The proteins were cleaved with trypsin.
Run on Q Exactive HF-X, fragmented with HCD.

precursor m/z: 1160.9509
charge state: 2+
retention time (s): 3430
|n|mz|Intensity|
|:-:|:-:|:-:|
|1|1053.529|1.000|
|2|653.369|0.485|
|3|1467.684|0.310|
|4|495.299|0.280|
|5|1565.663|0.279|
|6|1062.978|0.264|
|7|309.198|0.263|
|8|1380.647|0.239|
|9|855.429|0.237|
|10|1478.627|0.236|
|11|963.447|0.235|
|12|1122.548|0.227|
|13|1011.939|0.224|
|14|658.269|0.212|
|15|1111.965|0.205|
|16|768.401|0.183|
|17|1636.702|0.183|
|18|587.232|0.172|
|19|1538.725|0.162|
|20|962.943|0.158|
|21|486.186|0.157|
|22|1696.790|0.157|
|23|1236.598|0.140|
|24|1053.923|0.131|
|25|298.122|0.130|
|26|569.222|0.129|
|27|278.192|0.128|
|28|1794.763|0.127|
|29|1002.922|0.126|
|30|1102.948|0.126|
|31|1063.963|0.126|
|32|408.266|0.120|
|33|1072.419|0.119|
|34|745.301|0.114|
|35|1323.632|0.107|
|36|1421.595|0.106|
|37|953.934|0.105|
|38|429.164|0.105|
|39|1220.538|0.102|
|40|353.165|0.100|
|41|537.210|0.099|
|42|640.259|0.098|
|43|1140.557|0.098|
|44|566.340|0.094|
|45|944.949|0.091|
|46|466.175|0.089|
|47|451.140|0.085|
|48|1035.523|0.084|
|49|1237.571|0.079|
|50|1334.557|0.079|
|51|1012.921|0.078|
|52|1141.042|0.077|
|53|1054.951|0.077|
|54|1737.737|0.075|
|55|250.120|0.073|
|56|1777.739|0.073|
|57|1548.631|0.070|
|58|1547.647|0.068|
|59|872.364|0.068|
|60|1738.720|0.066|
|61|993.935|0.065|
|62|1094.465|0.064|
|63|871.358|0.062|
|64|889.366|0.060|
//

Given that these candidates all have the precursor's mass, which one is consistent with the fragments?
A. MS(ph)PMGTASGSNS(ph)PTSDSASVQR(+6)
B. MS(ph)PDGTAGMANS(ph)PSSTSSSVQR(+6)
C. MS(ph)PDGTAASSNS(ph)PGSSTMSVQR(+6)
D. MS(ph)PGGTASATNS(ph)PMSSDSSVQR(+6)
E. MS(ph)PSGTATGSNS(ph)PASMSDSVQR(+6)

A
How many b and y ions does each candidate match? 17 for A, 4 for B, 4 for C, 4 for D and 4 for E.

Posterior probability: 98%
Marked peaks: 309.198: y(2)+ | 408.266: y(3)+ | 495.299: y(4)+ | 566.340: y(5)+ | 653.369: y(6)+ | 768.401: y(7)+ | 855.429: y(8)+ | 1053.529: y(10)+ | 1220.538: y(11)+ | 1334.557: y(12)+ | 1421.595: y(13)+ | 1478.627: y(14)+ | 1565.663: y(15)+ | 1636.702: y(16)+ | 1737.737: y(17)+ | 1794.763: y(18)+ | 1011.939: y(20)++ | 1035.523: y(10)-H2O+ | 1122.548: y(11)-H3PO4+ | 1236.598: y(12)-H3PO4+ | 1323.632: y(13)-H3PO4+ | 1380.647: y(14)-H3PO4+ | 1467.684: y(15)-H3PO4+ | 1547.647: y(15)-H2O+ | 1548.631: y(15)-NH3+ | 1538.725: y(16)-H3PO4+ | 1696.790: y(18)-H3PO4+ | 1777.739: y(18)-NH3+ | 962.943: y(20)-H3PO4++ | 1002.922: y(20)-H2O++ | 298.122: b(3)-H3PO4+ | 429.164: b(4)-H3PO4+ | 486.186: b(5)-H3PO4+ | 587.232: b(6)-H3PO4+ | 658.269: b(7)-H3PO4+ | 745.301: b(8)-H3PO4+ | 889.366: b(10)-H3PO4+ | 1111.965: p-H3PO4++ | 963.447: y(20)-H3PO4++ isotope